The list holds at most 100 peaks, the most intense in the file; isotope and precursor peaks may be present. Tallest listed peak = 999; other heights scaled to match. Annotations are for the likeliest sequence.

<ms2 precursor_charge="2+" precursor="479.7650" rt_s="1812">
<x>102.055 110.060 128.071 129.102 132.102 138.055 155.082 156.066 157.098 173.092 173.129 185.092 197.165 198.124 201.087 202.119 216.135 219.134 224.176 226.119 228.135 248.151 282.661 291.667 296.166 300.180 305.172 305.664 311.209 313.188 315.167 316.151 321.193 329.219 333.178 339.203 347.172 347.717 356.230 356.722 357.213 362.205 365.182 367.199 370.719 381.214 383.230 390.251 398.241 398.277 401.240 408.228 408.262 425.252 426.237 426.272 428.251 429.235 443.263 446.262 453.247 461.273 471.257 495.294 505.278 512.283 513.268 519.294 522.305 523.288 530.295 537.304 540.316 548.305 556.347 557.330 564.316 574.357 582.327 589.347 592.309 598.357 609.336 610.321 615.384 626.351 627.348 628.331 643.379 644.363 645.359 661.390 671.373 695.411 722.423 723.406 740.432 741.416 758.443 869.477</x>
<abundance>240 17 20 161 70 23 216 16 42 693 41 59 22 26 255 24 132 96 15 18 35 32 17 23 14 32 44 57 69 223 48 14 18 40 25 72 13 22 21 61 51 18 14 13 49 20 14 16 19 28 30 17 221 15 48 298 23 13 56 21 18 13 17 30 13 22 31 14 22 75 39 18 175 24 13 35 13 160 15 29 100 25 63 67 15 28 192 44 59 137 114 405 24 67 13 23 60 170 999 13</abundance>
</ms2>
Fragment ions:
immonium E	102.055
y1	132.102
internal-PS-CO	157.098
a2	173.092
internal-PS	185.092
internal-SK-H2O	198.124
b2	201.087
internal-SK	216.135
y2	219.134
internal-LN	228.135
internal-SKL-H2O	311.209
internal-PSK	313.188
y3-H2O	315.167
y3-NH3	316.151
internal-SKL	329.219
y3	333.178
internal-KLN	356.230
y7-H2O(2+)	370.719
internal-PSKL	426.272
y4-H2O	428.251
y4-NH3	429.235
internal-SKLN	443.263
y4	446.262
b5	513.268
internal-PSKLN	540.316
y5-H2O	556.347
y5-NH3	557.330
y5	574.357
a6	598.357
b6	626.351
internal-PSKLNS	627.348
y6-H2O	643.379
y6-NH3	644.363
y6	661.390
y7-H2O	740.432
y7-NH3	741.416
y7	758.443
y8-H2O	869.477
First choice: AEPSKLNSI
How sure: confident
Modifications: none; Formula: C41H71N11O15; Calculated monoisotopic mass: 957.5131 Da; Error: +2.4 ppm; Bond coverage: 7 of 8; Source protein: Delta(24)-sterol reductase (DHCR24, Q15392); Neutral mass: 957.515 Da; Order taken from the database: A1-E2

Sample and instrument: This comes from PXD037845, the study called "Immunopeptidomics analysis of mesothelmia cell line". Sample: Homo sapiens. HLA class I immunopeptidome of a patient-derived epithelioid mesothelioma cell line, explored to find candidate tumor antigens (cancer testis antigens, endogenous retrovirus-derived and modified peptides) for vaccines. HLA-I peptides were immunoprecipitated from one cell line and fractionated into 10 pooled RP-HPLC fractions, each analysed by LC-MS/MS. Digestion enzyme: none used. The mass spectrometer used for acquisition was Orbitrap Fusion.